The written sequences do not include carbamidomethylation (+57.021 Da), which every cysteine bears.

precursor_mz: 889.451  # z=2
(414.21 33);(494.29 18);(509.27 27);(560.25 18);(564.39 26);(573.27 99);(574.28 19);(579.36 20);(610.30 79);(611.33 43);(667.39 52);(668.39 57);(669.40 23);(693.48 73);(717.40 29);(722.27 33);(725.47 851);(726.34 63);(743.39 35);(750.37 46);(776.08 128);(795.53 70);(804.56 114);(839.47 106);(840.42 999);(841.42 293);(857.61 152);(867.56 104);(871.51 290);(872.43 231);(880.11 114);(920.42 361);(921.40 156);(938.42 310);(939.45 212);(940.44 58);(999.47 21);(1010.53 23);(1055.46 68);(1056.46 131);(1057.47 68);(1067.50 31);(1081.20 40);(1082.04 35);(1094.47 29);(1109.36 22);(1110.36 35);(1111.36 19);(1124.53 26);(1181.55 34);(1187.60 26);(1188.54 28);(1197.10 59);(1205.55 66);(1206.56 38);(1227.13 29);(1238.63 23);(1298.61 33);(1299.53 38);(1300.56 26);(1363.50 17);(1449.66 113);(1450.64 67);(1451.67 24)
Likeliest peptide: AVGTPGGGGGGAVPGISAM(+15.99)SR(+6.02)
Confidence: high
Close rivals: nothing close
Intensity explained: 65%
Cleavages seen: 12 of 20
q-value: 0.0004
Measured neutral mass: 1776.887 Da
Stretches of unproven order: A1-V2, P5-G7, G15-I16, S17-R21
Peak annotations:
(414.21 33) (unassigned);(494.29 18) (unassigned);(509.27 27) (unassigned);(560.25 18) (unassigned);(564.39 26) (unassigned);(573.27 99) (y5);(574.28 19) (y5 isotope);(579.36 20) (b8-18);(610.30 79) (unassigned);(611.33 43) (unassigned);(667.39 52) (unassigned);(668.39 57) (unassigned);(669.40 23) (unassigned);(693.48 73) (unassigned);(717.40 29) (unassigned);(722.27 33) (unassigned);(725.47 851) (y17^2+);(726.34 63) (unassigned);(743.39 35) (y7);(750.37 46) (b11-18);(776.08 128) (y18^2+);(795.53 70) (unassigned);(804.56 114) (y19^2+);(839.47 106) (b12);(840.42 999) (y8);(841.42 293) (y8 isotope);(857.61 152) (unassigned);(867.56 104) (unassigned);(871.51 290) (unassigned);(872.43 231) (unassigned);(880.11 114) (prec-18^2+);(920.42 361) (b13-18);(921.40 156) (unassigned);(938.42 310) (b13);(939.45 212) (y9);(940.44 58) (y9 isotope);(999.47 21) (unassigned);(1010.53 23) (y10);(1055.46 68) (unassigned);(1056.46 131) (unassigned);(1057.47 68) (unassigned);(1067.50 31) (y11);(1081.20 40) (unassigned);(1082.04 35) (unassigned);(1094.47 29) (unassigned);(1109.36 22) (unassigned);(1110.36 35) (unassigned);(1111.36 19) (unassigned);(1124.53 26) (y12);(1181.55 34) (y13);(1187.60 26) (b16-18);(1188.54 28) (unassigned);(1197.10 59) (unassigned);(1205.55 66) (b16);(1206.56 38) (b16 isotope);(1227.13 29) (unassigned);(1238.63 23) (y14);(1298.61 33) (unassigned);(1299.53 38) (unassigned);(1300.56 26) (unassigned);(1363.50 17) (unassigned);(1449.66 113) (y17);(1450.64 67) (y17 isotope);(1451.67 24) (unassigned)

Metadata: The sample was prepared from Homo sapiens. Recorded for this sample: strain: 293T; material: cell lysate; extract: streptavidin affinity purification. Proteins were subjected to digestion with trypsin. Data acquired on LTQ Orbitrap Velos. Fragment m/z values are accurate only to about 0.5.